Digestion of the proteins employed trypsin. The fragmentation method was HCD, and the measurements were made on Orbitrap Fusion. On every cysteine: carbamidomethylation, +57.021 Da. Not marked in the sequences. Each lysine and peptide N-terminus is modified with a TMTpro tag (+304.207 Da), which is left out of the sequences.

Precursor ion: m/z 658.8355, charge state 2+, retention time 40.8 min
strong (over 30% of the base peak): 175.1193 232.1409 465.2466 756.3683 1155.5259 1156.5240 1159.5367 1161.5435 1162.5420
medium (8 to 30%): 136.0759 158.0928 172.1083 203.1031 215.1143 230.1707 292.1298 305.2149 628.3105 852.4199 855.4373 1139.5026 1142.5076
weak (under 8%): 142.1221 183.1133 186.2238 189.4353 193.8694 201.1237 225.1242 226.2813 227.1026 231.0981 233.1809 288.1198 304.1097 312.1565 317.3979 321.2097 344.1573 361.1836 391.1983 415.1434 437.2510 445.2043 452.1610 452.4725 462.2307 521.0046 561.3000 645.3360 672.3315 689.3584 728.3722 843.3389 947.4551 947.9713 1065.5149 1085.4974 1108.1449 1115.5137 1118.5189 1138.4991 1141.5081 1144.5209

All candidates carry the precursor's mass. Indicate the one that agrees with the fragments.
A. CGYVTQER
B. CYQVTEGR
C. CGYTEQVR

The peptide is CYQVTEGR (B). Matched fragment ions of the b and y series: 3 for A, 11 for B and 3 for C.

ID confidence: 0.99
Peak identities: y2 232.14 | y1 175.12 | b3 756.37 | b1 465.25 | y1-NH3 158.09 | imm(Y) 136.08 | b2 628.31 | int YQ 292.13 | y7 852.42 | y2-NH3 215.11 | cleaved tag 305.21 | b4 855.44 | int TE-CO 203.10 | y3 361.18 | y4 462.23 | int YQV 391.20 | a1 437.25 | y6 689.36 | int TE 231.10 | int VT 201.12 | y3-NH3 344.16 | int VT-H2O 183.11 | y4-NH3 445.20 | a3 728.37 | int TEG 288.12 | y5 561.30 | y6-NH3 672.33